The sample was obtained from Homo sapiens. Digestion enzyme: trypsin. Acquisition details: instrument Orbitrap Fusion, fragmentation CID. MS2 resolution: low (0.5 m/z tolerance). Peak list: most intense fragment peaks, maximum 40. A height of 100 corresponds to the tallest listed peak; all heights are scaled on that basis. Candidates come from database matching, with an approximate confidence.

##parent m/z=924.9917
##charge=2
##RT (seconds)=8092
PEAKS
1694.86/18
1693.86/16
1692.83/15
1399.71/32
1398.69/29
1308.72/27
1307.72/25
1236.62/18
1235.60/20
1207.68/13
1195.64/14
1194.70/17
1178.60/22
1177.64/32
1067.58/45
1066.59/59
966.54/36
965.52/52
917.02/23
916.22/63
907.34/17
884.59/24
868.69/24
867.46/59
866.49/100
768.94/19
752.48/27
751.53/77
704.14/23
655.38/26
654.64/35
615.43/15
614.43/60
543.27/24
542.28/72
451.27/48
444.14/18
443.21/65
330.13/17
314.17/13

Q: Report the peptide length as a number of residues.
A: Peptide length = 13 residues.

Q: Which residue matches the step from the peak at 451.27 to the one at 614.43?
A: For a gap of 163.16, the match is tyrosine (Y), with residue mass 163.06.

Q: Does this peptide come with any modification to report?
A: Yes. What should be reported: acetylation on the N-terminus and a TMTpro tag on K13.

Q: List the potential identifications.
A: (ac)-AAEEVLQTVDHYK(tmtpro) - 0.99

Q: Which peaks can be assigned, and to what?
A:
* 314.17 = b3
* 443.21 = b4
* 444.14 = b4 iso1
* 451.27 = y1
* 542.28 = b5
* 543.27 = b5 iso1
* 614.43 = y2
* 615.43 = y2 iso1
* 654.64 = y8^2
* 655.38 = b6
* 704.14 = y9^2
* 751.53 = y3
* 752.48 = y3 iso1
* 866.49 = y4
* 867.46 = y4 iso1
* 884.59 = b8
* 916.22 = prec-H2O^2
* 965.52 = y5
* 966.54 = y5 iso1
* 1066.59 = y6
* 1067.58 = y6 iso1
* 1177.64 = y7-NH3
* 1178.60 = y7-NH3 iso1
* 1194.70 = y7
* 1195.64 = y7 iso1
* 1207.68 = a11
* 1235.60 = b11
* 1236.62 = b11 iso1
* 1307.72 = y8
* 1398.69 = b12

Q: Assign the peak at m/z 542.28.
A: m/z 542.28 is due to b5, that is, the first 5 residues (AAEEV), charge 1+.

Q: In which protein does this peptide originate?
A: Protein bicaudal D homolog 1 (BICD1, Q96G01), residues 2 to 14.

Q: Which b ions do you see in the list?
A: b3, b4, b5, b6, b8, b11 and b12.